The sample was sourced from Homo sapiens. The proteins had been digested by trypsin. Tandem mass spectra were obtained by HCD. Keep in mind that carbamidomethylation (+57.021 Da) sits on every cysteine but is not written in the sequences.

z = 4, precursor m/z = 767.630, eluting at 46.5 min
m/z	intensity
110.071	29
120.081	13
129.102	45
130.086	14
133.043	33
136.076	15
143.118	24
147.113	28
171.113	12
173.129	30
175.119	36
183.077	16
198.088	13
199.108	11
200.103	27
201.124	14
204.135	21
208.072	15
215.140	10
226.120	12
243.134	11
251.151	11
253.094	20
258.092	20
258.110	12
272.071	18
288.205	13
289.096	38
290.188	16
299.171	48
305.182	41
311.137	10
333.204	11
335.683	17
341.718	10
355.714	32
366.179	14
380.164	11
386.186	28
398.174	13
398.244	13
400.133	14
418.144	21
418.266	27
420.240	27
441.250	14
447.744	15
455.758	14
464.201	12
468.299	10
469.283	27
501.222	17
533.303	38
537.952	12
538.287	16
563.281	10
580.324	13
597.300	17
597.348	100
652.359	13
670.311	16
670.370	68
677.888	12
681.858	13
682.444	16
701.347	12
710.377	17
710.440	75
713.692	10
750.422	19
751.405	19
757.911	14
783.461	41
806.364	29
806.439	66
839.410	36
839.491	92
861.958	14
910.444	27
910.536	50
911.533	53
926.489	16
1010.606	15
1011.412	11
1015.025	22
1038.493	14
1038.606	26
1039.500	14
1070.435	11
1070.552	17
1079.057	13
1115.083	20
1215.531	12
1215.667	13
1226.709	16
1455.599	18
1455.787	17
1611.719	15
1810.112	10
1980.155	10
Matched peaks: y1 (147.113), y2 (204.135), y3 (305.182), y4 (418.266), y5 (533.303), y6^2 (335.683), y14^3 (537.952), y1-H2O (129.102), y1-NH3 (130.086), y4-NH3^2 (201.124), y8-NH3^2 (447.744), imm(H) (110.071), imm(C(cam)) (133.043), y14^3 M+1 (538.287)
Possible identities:
- (+42.01)-EKVAQLEAQCQEPCKDTVQIHDITGK (90%)
PTMs: acetylation on the N-terminus; Theoretical neutral mass: 3066.4750 Da; Matched intensity: 16%; Bonds covered: 7 of 25; Precursor neutral mass: 3066.491 Da